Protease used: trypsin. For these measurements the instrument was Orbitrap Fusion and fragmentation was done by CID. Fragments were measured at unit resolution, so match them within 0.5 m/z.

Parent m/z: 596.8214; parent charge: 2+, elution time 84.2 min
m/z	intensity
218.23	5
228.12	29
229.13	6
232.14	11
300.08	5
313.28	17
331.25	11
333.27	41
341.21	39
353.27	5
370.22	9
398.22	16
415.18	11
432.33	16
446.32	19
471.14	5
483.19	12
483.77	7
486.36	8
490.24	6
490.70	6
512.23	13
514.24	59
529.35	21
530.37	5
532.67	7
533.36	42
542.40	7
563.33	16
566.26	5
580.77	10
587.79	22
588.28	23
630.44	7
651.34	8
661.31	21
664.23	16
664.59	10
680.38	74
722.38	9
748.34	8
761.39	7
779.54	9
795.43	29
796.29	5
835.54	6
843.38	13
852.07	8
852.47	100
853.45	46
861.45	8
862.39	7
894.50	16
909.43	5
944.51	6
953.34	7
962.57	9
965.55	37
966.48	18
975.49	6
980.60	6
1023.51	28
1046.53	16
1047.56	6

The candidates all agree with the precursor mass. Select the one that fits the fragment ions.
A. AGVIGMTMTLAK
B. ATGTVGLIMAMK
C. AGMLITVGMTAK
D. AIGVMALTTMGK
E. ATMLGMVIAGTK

The peptide is AGVIGMTMTLAK (A).

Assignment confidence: very high, 99%
Assigned peaks:
218.23	y2
228.12	b3
313.28	a4 or y3-18
331.25	y3
341.21	b4
370.22	a5
398.22	b5
415.18	y4-17
432.33	y4
483.19	y9(2+)
529.35	b6
530.37	b6+i
563.33	y5
587.79	prec-18(2+)
630.44	b7
664.23	y6
761.39	b8
795.43	y7
796.29	y7+i
852.47	y8
853.45	y8+i
862.39	b9
965.55	y9
966.48	y9+i
975.49	b10
1046.53	b11